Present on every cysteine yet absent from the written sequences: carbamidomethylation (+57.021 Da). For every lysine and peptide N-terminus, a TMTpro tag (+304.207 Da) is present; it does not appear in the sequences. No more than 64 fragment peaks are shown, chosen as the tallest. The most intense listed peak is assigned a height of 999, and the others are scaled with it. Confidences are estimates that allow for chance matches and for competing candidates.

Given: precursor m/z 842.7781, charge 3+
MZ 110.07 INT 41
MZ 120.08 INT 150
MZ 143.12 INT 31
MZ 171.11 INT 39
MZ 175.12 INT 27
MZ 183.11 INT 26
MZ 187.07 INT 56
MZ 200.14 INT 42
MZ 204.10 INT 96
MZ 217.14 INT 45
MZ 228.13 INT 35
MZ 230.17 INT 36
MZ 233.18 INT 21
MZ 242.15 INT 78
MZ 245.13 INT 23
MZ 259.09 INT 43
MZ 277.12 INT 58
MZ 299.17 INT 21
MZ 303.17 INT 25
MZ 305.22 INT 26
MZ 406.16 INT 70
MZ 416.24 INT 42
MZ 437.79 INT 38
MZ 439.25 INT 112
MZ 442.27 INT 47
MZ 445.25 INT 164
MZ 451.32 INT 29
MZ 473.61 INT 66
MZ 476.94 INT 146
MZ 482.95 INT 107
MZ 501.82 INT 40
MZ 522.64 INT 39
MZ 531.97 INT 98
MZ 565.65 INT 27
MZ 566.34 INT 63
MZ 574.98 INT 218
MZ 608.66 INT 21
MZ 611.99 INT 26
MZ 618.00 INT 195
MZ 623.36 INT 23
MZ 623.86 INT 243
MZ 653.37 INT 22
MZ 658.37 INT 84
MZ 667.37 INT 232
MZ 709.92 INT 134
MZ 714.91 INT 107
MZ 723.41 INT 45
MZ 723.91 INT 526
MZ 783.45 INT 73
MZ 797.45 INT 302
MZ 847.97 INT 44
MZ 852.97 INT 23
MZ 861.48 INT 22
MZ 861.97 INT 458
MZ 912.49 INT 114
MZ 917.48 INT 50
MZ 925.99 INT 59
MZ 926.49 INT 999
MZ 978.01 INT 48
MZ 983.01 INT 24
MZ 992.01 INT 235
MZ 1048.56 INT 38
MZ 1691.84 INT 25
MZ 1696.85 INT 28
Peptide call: HKQEDSLFEEMLQVAN 0.99
Mods: only the fixed ones | Chemical formula: C98[13C]14H178N24[15N]4O35S | Monoisotopic mass: 2525.3081 Da | Error: +1.7 ppm | Intensity explained: 68% | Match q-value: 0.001 | Protein: Signal recognition particle subunit SRP54 (SRP54, P61011) | Protein positions: 195-210 | Protein's organism: Homo sapiens | Residues the ladder does not order: A15-N16
Fragment assignments: 110.07 [Imm-H], 120.08 [Imm-F], 143.12 [int(VA-CO)], 171.11 [int(VA)], 187.07 [y2-NH3], 200.14 [int(QV-CO)], 204.10 [y2], 217.14 [int(ML-CO)], 228.13 [int(QV)], 242.15 [int(LQ)], 245.13 [int(ML)], 259.09 [int(EE)], 277.12 [int(FE)], 299.17 [int(QVA)], 303.17 [y3], 305.22 [tag ion], 406.16 [int(FEE)], 437.79 [b2++], 442.27 [b1], 501.82 [b3++], 566.34 [b4++], 623.86 [b5++], 658.37 [b6-H2O++], 667.37 [b6++], 714.91 [b7-H2O++], 723.91 [b7++], 797.45 [b8++], 852.97 [b9-H2O++], 861.97 [b9++], 917.48 [b10-H2O++], 926.49 [b10++], 983.01 [b11-H2O++], 992.01 [b11++], 1048.56 [b12++]

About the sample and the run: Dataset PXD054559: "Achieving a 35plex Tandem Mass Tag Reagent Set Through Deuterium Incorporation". In terms of species, the sample is from Homo sapiens. Sample details: material: cells. The protein sample was treated with trypsin for digestion. Peptide fragmentation: HCD.